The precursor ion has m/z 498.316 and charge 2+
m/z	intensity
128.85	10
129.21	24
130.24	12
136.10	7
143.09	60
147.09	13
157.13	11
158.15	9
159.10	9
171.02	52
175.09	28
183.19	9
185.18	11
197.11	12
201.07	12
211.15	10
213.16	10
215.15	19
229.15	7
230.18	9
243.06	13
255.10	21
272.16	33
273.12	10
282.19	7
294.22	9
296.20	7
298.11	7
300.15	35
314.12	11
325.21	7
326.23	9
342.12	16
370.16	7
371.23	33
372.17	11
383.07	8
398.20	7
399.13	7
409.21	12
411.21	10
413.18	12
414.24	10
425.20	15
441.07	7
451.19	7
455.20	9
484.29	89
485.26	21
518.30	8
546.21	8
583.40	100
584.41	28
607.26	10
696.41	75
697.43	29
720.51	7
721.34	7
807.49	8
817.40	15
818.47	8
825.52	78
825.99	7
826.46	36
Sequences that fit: {"AVELVIVPR": 0.99}
Calculated mass: 994.6175 Da
Cleavages seen: 6 of 8
Species: Trichodesmium erythraeum
Precursor neutral mass: 994.617 Da
Order not shown by the fragments: A1-V2, V7-P8
Fragment matches: 143.09 = a2 | 157.13 = y1-H2O | 171.02 = b2 | 175.09 = y1 | 255.10 = y2-NH3 | 272.16 = y2 or a3 | 282.19 = b3-H2O | 300.15 = b3 | 371.23 = y3 | 372.17 = y3 iso1 | 413.18 = b4 | 484.29 = y4 | 485.26 = y4 iso1 | 583.40 = y5 | 584.41 = y5 iso1 | 696.41 = y6 | 697.43 = y6 iso1 | 807.49 = y7-H2O | 825.52 = y7

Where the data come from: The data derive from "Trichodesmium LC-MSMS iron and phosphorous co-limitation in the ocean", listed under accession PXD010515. Sample source (organism): Trichodesmium erythraeum IMS101. Conditions of this sample: strain: IMS101. Proteins were digested with trypsin. The instrument was Orbitrap Fusion. Expect fragment mass errors of up to 0.5 m/z.